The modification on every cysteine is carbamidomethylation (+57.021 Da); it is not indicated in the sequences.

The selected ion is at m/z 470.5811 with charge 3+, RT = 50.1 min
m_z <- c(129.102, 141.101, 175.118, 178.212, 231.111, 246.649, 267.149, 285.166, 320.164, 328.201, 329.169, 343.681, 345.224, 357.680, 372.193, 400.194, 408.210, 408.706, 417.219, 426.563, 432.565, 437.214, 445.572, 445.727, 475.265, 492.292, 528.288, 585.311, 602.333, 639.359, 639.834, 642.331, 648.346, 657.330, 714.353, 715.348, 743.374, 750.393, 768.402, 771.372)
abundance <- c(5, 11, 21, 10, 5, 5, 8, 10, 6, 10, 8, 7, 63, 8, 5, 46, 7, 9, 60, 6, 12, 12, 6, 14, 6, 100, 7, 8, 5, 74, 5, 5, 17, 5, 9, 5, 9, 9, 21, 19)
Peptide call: RQDK[GG]EFFGLR
P(correct): 0.99
Other possibilities: n/a
Mods: a diglycine remnant of ubiquitin on K4; Elemental formula: C62H96N20O18; Calculated mass: 1408.7211 Da; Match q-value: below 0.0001; Protein match: E3 ubiquitin-protein ligase RNF213 (RNF213, Q63HN8); Location: 2945-2954
Marked peaks: 492.292: y4 | 639.359: y5 | 345.224: y3 | 400.194: b3 | 175.118: y1 | 768.402: y6 | 771.372: b5 | 285.166: b2 | 743.374: a5 | 750.393: y6-H2O | 475.265: y4-NH3 | 642.331: b4 | 246.649: y4^2+

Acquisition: The biological source of the sample is Homo sapiens. Proteins were proteolysed with trypsin. The measurements used Orbitrap Fusion Lumos as the mass spectrometer and HCD for fragmentation.